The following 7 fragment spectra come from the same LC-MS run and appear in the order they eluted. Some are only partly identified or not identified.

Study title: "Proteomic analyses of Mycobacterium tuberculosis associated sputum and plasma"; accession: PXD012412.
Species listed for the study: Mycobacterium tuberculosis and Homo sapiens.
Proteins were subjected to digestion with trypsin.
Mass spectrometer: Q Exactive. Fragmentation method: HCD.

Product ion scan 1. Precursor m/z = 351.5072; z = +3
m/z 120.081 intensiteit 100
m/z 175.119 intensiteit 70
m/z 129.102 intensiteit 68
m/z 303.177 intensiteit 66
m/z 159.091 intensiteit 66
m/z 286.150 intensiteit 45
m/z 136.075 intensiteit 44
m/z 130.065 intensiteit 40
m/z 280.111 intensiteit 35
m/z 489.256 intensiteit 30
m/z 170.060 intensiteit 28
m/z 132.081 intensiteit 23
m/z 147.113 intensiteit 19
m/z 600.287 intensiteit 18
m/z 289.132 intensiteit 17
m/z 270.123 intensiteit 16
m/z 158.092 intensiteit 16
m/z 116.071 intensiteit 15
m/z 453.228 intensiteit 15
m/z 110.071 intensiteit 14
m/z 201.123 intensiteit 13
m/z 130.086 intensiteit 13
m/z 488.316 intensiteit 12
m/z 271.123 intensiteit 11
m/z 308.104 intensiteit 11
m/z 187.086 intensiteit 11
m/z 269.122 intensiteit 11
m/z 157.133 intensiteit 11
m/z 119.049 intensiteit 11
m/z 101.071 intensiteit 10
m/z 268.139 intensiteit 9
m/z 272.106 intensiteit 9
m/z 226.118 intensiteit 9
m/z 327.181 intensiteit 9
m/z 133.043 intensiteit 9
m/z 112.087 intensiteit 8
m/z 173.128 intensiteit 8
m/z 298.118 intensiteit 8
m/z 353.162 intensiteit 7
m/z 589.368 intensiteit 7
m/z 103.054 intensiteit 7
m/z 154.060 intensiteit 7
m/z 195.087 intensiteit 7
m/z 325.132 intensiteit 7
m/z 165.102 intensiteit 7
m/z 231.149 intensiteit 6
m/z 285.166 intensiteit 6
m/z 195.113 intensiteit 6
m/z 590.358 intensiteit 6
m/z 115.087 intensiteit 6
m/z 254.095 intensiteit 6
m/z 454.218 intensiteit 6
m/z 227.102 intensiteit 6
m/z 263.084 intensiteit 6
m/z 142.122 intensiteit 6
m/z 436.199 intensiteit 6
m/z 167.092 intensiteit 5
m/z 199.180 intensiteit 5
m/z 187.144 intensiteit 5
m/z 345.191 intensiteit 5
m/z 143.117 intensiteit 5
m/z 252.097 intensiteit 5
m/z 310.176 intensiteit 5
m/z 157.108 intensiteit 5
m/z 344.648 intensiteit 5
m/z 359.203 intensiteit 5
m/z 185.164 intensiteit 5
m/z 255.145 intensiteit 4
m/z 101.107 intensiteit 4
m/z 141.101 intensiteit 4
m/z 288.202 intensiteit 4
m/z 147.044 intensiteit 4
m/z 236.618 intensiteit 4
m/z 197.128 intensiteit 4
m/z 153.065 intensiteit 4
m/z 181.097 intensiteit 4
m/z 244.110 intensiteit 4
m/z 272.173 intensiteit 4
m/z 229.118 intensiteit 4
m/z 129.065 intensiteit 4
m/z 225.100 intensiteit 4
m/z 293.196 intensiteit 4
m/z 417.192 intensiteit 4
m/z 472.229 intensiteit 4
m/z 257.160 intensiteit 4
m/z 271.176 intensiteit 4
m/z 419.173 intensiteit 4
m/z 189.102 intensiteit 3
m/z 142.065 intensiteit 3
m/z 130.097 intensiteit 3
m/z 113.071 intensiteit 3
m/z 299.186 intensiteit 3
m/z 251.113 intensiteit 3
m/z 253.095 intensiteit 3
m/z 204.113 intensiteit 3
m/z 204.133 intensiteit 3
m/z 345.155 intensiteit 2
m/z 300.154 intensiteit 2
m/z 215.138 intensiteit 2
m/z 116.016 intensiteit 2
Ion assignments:
101.071: Q immonium
101.107: a1
112.087: R-17 immonium
120.081: F immonium
133.043: C(cam) immonium
157.108: y1-18
158.092: y1-17
159.091: W immonium
175.119: y1
236.618: y3-17(2+)
271.123: b2-18
272.106: b2-17
285.166: y2-18
286.150: y2-17
289.132: b2
303.177: y2
419.173: b3-17
436.199: b3
472.229: y3-17
489.256: y3
600.287: y4-17
Proposed sequence: KC(+57.02)FQWQR
Estimated confidence: 0.98
Elemental formula: C47H69N15O11S; Cleavages seen: 5 of 6; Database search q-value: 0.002; Taxon: Homo sapiens; Residues whose order the peaks leave open: K1-C2

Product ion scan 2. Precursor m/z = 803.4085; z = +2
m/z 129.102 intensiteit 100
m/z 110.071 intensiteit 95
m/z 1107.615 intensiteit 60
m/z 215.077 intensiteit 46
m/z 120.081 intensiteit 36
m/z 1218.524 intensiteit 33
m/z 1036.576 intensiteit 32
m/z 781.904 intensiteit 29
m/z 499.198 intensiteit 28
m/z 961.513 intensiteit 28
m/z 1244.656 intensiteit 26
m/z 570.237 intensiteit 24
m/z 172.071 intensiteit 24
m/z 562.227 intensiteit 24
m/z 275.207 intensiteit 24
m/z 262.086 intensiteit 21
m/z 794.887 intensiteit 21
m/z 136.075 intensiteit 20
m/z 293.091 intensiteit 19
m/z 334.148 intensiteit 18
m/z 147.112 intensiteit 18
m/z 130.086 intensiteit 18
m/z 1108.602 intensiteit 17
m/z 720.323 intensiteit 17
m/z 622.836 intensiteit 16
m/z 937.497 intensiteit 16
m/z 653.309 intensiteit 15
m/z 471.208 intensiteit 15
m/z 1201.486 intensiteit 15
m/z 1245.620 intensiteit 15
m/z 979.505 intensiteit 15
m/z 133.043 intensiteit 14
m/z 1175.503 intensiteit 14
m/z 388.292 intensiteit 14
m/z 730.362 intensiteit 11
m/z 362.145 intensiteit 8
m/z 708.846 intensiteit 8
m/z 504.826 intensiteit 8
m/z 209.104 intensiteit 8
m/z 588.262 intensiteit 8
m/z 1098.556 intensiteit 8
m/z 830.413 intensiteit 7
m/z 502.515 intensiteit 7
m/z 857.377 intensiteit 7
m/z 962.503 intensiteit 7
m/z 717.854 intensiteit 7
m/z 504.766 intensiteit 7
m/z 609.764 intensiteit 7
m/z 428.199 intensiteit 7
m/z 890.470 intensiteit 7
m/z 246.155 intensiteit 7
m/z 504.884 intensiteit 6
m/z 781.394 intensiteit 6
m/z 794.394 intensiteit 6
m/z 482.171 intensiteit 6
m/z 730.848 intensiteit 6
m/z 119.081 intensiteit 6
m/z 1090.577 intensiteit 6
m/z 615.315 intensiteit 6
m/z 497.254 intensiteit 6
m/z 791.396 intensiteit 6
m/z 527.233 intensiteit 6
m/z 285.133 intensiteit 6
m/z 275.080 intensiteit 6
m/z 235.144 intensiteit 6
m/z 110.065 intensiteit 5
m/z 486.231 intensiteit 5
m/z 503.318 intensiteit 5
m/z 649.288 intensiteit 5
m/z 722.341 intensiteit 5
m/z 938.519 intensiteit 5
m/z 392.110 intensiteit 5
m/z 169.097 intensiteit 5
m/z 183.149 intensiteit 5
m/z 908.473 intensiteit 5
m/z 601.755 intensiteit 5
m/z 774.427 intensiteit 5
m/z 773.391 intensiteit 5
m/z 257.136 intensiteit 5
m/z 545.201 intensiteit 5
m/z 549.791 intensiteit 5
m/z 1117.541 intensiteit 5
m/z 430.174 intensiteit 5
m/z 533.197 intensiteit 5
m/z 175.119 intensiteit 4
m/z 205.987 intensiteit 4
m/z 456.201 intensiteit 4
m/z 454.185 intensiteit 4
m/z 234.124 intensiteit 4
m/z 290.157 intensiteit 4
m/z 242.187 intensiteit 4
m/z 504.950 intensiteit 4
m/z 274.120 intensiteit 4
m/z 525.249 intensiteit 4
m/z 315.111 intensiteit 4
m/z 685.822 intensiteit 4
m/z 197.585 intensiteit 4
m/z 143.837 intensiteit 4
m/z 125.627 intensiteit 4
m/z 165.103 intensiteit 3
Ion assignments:
110.071: H immonium
120.081: F immonium
129.102: y1-18
130.086: y1-17
136.075: Y immonium
147.112: y1
209.104: int(HA)
215.077: b2
242.187: int(LK)
275.207: y2
285.133: int(FH)
334.148: a3
362.145: b3
388.292: y3
471.208: a4
482.171: b4-17
486.231: b8-17(2+)
499.198: b4
503.318: y4
570.237: b5
609.764: b10(2+)
622.836: y10(2+)
730.362: b12(2+)
794.394: p-18(2+)
794.887: p-17(2+)
937.497: y7
1036.576: y8
1090.577: y9-17
1107.615: y9
1201.486: b10-17
1218.524: b10
1244.656: y10
Proposed sequence: (+43.01)-GNFHAVYRDDLKK
Estimated confidence: 0.85
Elemental formula: C71H108N22O21; Cleavages seen: 9 of 12; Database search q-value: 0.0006; Taxon: Homo sapiens; Residues whose order the peaks leave open: G1-N2, Y7-D9

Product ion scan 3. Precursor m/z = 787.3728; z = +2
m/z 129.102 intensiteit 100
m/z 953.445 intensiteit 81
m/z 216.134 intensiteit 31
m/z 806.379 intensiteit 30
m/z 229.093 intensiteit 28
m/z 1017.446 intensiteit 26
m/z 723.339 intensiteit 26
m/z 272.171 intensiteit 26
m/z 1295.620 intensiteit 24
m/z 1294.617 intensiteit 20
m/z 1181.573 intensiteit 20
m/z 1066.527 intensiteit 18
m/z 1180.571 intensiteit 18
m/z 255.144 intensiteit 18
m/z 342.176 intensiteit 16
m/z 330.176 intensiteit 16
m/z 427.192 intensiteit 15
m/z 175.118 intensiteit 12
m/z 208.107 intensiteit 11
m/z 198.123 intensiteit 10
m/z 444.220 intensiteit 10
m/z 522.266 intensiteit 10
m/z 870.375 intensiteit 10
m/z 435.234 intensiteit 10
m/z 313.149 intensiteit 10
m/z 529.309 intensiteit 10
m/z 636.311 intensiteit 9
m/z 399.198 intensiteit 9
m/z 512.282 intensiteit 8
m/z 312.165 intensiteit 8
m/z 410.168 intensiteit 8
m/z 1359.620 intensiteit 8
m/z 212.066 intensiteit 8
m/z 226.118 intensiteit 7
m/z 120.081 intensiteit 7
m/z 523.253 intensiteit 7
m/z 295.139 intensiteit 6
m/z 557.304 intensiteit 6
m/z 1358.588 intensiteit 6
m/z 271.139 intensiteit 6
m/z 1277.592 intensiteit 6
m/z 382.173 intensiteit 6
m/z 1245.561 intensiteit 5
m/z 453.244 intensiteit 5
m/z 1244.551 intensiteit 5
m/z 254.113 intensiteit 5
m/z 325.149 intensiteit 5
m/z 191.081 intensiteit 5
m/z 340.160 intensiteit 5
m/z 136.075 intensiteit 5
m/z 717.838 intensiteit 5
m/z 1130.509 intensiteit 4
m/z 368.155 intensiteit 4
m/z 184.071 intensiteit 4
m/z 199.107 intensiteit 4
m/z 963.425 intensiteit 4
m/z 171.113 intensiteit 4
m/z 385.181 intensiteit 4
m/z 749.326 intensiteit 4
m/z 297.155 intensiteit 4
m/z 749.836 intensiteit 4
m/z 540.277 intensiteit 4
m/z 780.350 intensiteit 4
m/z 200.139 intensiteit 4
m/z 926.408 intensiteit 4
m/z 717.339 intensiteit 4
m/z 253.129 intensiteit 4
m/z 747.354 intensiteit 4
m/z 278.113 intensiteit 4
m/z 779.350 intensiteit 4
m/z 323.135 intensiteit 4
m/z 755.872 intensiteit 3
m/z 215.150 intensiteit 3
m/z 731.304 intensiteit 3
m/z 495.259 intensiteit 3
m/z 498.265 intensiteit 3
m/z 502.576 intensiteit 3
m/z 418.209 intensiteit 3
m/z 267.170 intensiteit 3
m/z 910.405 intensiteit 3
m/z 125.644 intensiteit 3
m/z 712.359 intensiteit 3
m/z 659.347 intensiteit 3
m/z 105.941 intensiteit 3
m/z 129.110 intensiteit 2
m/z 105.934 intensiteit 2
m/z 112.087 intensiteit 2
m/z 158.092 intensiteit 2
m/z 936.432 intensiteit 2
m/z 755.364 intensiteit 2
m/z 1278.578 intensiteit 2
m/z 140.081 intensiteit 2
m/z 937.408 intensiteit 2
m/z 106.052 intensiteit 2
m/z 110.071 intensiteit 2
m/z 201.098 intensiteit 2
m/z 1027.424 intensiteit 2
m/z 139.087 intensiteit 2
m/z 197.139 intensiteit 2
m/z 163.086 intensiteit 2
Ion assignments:
112.087: R-17 immonium
120.081: F immonium
136.075: Y immonium
158.092: y1-17
175.118: y1
198.123: b2-18
199.107: b2-17
216.134: b2
255.144: y2-17
272.171: y2
312.165: b3-18
313.149: b3-17
330.176: b3
342.176: int(NNI)
418.209: y3-17
427.192: b4-17
435.234: y3
444.220: b4
522.266: y4
529.309: a5
540.277: b5-17
557.304: b5
636.311: y5
723.339: y6
806.379: y7-64
870.375: y7
953.445: y8-64
1017.446: y8
1066.527: y9-64
1180.571: y10-64
1181.573: y10-64 M+1
1294.617: y11-64
1295.620: y11-64 M+1
Proposed sequence: SKNNIFM(+15.99)SNSYPR
Estimated confidence: 0.99
Elemental formula: C67H104N20O22S; Cleavages seen: 11 of 12; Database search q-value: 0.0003; Taxon: Homo sapiens; Residues whose order the peaks leave open: S1-K2

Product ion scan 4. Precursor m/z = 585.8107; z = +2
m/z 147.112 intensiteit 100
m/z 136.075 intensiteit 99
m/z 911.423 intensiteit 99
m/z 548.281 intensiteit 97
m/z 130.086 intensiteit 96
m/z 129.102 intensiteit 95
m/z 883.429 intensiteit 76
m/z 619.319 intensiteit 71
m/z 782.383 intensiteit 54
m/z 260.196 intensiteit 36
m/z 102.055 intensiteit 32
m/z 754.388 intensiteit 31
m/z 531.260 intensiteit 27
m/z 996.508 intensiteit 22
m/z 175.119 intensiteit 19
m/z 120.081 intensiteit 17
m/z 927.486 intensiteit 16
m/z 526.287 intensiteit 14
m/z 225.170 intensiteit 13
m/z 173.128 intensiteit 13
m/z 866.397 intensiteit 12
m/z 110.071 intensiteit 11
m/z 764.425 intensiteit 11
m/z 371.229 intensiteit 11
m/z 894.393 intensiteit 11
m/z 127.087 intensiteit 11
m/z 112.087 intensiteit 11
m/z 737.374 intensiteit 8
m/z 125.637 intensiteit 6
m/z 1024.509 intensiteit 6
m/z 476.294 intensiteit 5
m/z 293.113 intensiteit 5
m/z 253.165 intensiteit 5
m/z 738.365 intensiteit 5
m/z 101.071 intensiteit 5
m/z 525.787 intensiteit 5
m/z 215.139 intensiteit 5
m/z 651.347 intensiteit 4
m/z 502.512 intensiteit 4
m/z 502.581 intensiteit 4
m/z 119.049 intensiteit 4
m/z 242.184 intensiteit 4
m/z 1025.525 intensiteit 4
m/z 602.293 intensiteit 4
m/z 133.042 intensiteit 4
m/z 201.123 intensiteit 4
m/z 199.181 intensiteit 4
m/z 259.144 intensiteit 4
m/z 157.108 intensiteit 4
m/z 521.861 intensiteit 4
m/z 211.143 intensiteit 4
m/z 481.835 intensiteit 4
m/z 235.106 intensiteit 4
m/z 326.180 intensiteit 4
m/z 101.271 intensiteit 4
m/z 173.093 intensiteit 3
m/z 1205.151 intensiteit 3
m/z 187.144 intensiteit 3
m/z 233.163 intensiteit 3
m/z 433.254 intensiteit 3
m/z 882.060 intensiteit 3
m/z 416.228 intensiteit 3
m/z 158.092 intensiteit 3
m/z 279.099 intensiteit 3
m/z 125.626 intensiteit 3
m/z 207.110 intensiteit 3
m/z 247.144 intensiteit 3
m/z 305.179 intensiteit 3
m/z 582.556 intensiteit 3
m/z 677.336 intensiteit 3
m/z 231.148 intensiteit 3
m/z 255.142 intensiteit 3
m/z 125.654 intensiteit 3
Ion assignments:
102.055: E immonium
112.087: R-17 immonium
129.102: y1-18
130.086: y1-17
136.075: Y immonium
147.112: y1
207.110: int(AY-28)
235.106: int(AY)
242.184: y2-18
253.165: b2-17
260.196: y2
279.099: int(YD)
293.113: int(YE)
371.229: y3-18
416.228: b3-17
433.254: b3
531.260: b4-17
548.281: b4
602.293: b5-17
619.319: b5
738.365: y6
754.388: a6
782.383: b6
883.429: a7
894.393: b7-17
911.423: b7
996.508: y8-18
1024.509: b8
Proposed sequence: RLYDAYELK
Estimated confidence: 0.99
Elemental formula: C54H83N13O16; Cleavages seen: 6 of 8; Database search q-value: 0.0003; Taxon: Homo sapiens; Residues whose order the peaks leave open: R1-Y3

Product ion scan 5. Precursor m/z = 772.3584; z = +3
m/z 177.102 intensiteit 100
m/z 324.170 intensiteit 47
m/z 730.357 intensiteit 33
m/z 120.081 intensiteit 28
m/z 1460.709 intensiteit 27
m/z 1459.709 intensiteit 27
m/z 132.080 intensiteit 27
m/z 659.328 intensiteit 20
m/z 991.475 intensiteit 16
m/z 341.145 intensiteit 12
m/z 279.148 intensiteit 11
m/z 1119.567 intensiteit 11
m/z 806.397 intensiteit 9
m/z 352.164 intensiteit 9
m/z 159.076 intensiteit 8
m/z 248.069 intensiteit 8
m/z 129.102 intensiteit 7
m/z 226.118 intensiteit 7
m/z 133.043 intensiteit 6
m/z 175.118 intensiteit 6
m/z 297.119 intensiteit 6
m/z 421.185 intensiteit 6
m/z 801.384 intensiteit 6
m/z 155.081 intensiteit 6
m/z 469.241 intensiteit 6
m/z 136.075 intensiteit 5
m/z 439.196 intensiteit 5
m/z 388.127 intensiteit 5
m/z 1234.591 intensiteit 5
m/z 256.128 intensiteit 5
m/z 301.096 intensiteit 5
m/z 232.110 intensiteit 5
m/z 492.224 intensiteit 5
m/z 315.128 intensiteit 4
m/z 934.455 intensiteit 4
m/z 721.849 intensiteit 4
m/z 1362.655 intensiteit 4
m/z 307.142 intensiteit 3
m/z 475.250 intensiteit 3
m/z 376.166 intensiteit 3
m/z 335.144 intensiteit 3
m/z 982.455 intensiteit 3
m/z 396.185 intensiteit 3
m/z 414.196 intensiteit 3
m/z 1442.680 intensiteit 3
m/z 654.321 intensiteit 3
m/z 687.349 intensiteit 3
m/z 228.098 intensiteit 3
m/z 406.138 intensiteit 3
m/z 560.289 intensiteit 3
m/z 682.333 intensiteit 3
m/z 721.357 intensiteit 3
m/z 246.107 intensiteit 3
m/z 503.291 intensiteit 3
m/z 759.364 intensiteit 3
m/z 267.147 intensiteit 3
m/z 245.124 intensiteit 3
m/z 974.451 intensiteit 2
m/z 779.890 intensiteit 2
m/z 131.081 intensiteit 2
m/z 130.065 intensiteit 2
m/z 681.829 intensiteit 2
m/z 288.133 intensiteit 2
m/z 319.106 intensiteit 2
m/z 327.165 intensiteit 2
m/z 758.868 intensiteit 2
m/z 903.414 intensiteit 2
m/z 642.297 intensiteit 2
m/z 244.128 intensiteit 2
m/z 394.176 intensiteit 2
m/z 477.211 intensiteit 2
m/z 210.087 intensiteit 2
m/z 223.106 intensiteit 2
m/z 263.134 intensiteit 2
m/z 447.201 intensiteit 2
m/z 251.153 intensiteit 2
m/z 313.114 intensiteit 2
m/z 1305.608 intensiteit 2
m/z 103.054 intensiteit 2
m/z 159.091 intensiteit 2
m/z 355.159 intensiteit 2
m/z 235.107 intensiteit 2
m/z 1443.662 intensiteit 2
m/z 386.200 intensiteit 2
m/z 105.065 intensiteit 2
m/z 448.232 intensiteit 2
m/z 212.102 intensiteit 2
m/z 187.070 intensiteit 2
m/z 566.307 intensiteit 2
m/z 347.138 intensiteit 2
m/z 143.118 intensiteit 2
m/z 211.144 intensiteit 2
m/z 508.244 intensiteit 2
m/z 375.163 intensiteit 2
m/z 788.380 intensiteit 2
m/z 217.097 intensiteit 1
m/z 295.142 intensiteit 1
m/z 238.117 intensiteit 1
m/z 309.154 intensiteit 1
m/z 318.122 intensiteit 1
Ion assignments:
120.081: F immonium
131.081: int(SA-28)
133.043: C(cam) immonium
155.081: int(PG)
159.076: int(SA)
175.118: y1
177.102: a1
187.070: int(AD)
212.102: int(PN)
217.097: int(FS-18)
226.118: int(PGA)
228.098: int(SAS-18)
235.107: int(FS)
244.128: int(DK)
246.107: int(SAS)
248.069: int(SC(+57.02))
301.096: int(ASC(+57.02)-18)
318.122: y2-17
319.106: int(ASC(+57.02))
324.170: a2
341.145: int(PGAD)
347.138: int(SC(+57.02)V)
352.164: b2
406.138: int(SASC(+57.02))
421.185: b3-18
439.196: b3
448.232: y3
469.241: int(PGADK)
492.224: b4-18
560.289: y9(2+)
642.297: y5-17
659.328: y5
681.829: y12(2+)
682.333: y12(2+) M+1
721.357: y13-18(2+)
721.849: y13-17(2+)
730.357: y13(2+)
779.890: y14(2+)
806.397: y6
903.414: y16(2+)
934.455: y7
974.451: y8-17
982.455: y18(2+)
991.475: y8
1119.567: y9
1234.591: y10
1362.655: y12
1442.680: y13-17
1459.709: y13
1460.709: y13 M+1
Proposed sequence: (+57.02)-FFSASC(+57.02)VPGADKGQFPNLC(+57.02)R
Estimated confidence: 0.70

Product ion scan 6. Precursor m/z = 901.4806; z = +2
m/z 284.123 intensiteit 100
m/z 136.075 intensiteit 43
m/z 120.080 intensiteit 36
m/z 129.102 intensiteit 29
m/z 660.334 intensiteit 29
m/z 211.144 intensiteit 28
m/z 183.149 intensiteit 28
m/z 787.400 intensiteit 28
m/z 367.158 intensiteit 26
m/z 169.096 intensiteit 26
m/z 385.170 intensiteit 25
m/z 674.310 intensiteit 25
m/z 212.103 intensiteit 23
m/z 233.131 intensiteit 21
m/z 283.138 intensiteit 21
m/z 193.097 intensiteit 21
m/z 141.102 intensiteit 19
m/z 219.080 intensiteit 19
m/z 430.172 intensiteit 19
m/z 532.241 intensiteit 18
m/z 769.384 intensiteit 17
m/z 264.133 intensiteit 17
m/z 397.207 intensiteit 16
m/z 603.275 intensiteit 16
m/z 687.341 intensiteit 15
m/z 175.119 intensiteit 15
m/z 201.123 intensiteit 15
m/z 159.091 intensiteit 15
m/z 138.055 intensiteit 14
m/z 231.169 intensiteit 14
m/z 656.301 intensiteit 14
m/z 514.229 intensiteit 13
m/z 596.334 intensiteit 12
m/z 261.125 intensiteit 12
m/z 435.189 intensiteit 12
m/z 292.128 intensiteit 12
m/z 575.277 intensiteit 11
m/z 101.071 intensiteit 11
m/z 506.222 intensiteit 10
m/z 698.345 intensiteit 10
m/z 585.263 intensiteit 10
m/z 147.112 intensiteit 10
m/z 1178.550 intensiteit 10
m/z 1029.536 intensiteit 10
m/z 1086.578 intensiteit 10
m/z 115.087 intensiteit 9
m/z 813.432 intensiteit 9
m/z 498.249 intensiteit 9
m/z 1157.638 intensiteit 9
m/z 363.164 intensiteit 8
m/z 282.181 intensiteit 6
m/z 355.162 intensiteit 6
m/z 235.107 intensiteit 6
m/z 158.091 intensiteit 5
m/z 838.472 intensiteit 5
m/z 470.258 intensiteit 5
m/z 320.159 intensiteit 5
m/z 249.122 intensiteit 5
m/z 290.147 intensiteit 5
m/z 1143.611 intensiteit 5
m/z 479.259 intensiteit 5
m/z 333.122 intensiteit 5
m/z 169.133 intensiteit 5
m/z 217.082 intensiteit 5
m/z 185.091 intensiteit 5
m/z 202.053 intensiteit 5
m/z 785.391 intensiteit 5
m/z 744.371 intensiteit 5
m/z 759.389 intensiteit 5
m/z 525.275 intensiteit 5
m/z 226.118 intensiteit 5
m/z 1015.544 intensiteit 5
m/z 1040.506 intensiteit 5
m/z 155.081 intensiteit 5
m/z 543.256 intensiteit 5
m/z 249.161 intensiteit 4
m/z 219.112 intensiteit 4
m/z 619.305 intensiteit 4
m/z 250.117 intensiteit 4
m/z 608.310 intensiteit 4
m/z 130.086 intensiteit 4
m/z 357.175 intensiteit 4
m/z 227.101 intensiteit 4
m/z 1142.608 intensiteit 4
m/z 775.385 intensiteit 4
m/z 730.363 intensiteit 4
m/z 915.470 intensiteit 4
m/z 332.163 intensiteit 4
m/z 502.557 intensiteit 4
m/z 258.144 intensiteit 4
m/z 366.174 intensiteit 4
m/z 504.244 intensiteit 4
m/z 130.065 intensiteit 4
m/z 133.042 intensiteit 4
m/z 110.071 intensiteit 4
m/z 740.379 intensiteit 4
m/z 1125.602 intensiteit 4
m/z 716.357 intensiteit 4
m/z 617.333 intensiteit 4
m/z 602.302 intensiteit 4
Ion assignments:
120.080: F immonium
183.149: a2
211.144: b2
231.169: y2
282.181: b3
283.138: int(PNA)
284.123: int(PAD)
290.147: int(FAA)
320.159: int(TFA)
332.163: int(AM(+15.99)L)
333.122: int(NAM(+15.99))
385.170: int(PADT)
397.207: b4
430.172: int(PNAM(+15.99))
470.258: a5
498.249: b5
532.241: int(PADTF)
543.256: int(PNAM(+15.99)L)
596.334: y6-64
603.275: int(PADTFA)
660.334: y6
698.345: b7-18
716.357: b7
769.384: b8-18
787.400: b8
838.472: y8-64
1015.544: y9
1086.578: y10
1125.602: b11-17
1142.608: b11
1143.611: b11 M+1
1157.638: y11
Proposed sequence: IPADTFAALKNPNAM(+15.99)LV
Estimated confidence: 0.98
Elemental formula: C81H132N20O24S; Cleavages seen: 9 of 16; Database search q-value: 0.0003; Taxon: Homo sapiens; Residues whose order the peaks leave open: I1-P2, L9-N11, P12-M15, L16-V17

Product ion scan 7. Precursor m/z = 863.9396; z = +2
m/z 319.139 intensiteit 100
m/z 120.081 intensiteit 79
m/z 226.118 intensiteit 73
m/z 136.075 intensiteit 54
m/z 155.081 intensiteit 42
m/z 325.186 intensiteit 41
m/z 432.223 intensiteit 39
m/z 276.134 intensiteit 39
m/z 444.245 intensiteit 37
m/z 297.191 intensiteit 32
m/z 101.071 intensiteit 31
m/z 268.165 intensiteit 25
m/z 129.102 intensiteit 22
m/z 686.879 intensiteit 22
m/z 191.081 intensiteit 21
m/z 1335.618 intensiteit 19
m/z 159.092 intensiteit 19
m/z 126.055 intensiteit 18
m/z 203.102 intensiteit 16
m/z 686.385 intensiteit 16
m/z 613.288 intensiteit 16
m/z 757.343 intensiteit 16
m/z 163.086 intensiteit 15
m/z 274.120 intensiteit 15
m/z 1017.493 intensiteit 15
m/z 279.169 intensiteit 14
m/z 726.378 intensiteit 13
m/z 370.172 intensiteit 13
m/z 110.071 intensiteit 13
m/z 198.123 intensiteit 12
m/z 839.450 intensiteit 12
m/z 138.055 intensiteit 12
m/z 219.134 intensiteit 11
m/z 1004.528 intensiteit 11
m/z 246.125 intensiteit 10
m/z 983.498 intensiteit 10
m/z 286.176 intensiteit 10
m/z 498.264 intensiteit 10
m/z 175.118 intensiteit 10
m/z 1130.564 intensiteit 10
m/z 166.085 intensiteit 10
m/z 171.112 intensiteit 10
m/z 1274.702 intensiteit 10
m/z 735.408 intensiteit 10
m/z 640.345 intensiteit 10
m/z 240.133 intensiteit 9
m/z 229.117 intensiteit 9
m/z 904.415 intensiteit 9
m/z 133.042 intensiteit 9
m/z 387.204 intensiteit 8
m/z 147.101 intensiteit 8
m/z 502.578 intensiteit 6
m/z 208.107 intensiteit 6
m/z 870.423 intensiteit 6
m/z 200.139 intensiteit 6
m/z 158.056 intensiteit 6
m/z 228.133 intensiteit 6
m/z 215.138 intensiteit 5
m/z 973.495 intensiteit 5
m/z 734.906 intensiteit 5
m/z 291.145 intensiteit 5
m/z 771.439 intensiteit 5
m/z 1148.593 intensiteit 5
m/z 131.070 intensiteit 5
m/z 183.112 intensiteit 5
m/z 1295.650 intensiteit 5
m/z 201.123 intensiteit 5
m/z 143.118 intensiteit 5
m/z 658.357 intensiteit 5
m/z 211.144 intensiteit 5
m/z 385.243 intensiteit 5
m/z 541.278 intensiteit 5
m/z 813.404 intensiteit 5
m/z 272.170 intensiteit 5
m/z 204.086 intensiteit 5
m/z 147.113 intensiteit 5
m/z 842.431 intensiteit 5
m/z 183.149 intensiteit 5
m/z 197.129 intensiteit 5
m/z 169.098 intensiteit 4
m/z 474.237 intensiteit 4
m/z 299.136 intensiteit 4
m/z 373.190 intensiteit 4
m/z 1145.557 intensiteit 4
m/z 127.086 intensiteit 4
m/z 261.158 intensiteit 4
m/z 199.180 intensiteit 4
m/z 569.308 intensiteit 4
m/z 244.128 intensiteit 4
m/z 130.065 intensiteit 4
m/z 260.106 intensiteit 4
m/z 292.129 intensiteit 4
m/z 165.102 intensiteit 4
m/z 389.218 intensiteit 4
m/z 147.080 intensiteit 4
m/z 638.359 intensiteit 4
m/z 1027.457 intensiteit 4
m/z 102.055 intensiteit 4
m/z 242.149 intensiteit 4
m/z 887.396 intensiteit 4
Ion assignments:
102.055: y1-18
120.081: F immonium
133.042: C(cam) immonium
136.075: Y immonium
155.081: b2-18
201.123: y2-18
219.134: y2
226.118: int(PGA)
228.133: int(GAV)
268.165: b3-18
286.176: b3
325.186: int(PGAV)
373.190: int(LVC(+57.02))
385.243: b4
387.204: int(C(+57.02)LI)
444.245: y5
474.237: int(TLVC(+57.02))
640.345: b6-18
658.357: b6
771.439: b7
973.495: b9
Proposed sequence: ATLVC(+57.02)LISDFYPGAVT
Estimated confidence: 0.80